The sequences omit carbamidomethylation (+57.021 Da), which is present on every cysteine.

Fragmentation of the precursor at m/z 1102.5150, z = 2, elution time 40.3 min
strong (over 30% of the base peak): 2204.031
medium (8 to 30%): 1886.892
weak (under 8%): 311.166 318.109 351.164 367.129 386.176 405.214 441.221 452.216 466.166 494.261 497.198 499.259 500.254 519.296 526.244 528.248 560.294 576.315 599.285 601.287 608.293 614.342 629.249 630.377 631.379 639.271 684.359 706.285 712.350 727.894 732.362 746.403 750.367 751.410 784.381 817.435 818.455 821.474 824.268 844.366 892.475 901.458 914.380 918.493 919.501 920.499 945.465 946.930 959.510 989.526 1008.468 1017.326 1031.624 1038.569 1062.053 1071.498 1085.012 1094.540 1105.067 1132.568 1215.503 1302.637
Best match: DAMPIADEAGDEATADLLTQ[Deamidated]R
Conf.: strong, 85%
Could also be: something else [very weak, 15%]
Theoretical neutral mass: 2202.9951 Da | Error: +9.2 ppm | Share of listed intensity explained: 25% | Bond coverage: 10 of 20 | Protein match: Non-specific DNA-binding protein Dps/iron-binding ferritin-like antioxidant protein/ferroxidase (CCNA_02966, A0A0H3CBW7) | Location: 121-141 | Organism: Caulobacter vibrioides | Precursor neutral mass: 2203.015 Da | Residues the ladder does not order: D1-M3, P4-I5, D7-A9, G10-E12, T19-R21
Ion assignments: {"405.214": "y3", "631.379": "y5", "746.403": "y6", "817.435": "y7", "918.493": "y8", "989.526": "y9", "1886.892": "y18", "318.109": "b3", "528.248": "b5", "599.285": "b6", "914.380": "b9", "1215.503": "b12", "614.342": "y5-NH3", "901.458": "y8-NH3", "608.293": "y11-H2O(2+)", "500.254": "a5", "919.501": "y8 M+1"}

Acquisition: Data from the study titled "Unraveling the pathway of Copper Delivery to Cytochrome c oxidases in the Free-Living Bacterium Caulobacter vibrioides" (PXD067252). The biological source of the sample is Caulobacter vibrioides NA1000. Cleaved with trypsin. MS/MS acquired on timsTOF Pro.